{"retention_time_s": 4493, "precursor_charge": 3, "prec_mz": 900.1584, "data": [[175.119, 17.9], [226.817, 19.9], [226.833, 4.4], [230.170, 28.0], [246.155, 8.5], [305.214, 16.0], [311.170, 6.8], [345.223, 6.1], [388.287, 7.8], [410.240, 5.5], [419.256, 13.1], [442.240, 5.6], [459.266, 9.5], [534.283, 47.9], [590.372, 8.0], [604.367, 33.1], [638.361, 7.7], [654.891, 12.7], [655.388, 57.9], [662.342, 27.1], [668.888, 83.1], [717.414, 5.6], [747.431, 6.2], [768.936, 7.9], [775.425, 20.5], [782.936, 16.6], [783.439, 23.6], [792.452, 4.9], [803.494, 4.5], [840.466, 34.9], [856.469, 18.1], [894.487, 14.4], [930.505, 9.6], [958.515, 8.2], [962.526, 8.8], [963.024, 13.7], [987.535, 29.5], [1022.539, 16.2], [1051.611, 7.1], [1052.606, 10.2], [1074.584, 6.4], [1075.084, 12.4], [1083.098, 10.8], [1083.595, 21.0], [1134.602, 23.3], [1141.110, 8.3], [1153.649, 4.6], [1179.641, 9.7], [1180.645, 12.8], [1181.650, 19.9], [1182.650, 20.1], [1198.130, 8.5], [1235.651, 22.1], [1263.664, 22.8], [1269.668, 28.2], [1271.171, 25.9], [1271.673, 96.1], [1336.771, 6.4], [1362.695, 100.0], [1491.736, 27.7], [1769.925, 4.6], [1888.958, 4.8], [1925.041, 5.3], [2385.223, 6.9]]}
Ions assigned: 175.119 y1 +R, 246.155 y2 +A, 345.223 y3 +V, 459.266 y4 +N, 655.388 y6 +PV, 783.439 y7 +Q, 840.466 y8 +G, 987.535 y9 +F, 1134.602 y10 +F, 1362.695 y12 +PM, 1491.736 y13 +E, 962.526 y14²⁺ +K(tmtpro), 1083.098 y16²⁺ +QL, 419.256 b1 +(tmtpro)-N, 534.283 b2 +D, 662.342 b3 +Q, 775.425 b4 +L, 604.367 b5²⁺ +K(tmtpro), 1336.771 b6 +E, 668.888 b6²⁺, 717.414 b7²⁺ +P, 782.936 b8²⁺ +M, 856.469 b9²⁺ +F, 958.515 b11²⁺ +FG, 1022.539 b12²⁺ +Q, 442.240 y4-NH3, 638.361 y6-NH3, 1074.584 y16-NH3²⁺, 747.431 a4, 894.487 parent-NH3³⁺, 311.170 internal PVN, 410.240 internal PVNV, 803.494 internal QLK(tmtpro)E, 305.214 whole tag, 963.024 y14²⁺ isotope, 1075.084 y16-NH3²⁺ isotope, 1083.595 y16²⁺ isotope
Putative IDs: {"(tmtpro)-NDQLK(tmtpro)EPMFFGQPVNVAR": 0.99}
Mods: a TMTpro tag on the N-terminus and a TMTpro tag on K5
Formula: C109[13C]14H194N28[15N]4O33S
Calculated monoisotopic mass: 2697.4558 Da
Error: -0.9 ppm
Intensity explained: 65%
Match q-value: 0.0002
Precursor neutral mass: 2697.453 Da
Residues whose order the peaks leave open: P13-V14

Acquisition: Proteolysis was carried out with trypsin. The mass spectrometer used for acquisition was Orbitrap Fusion Lumos.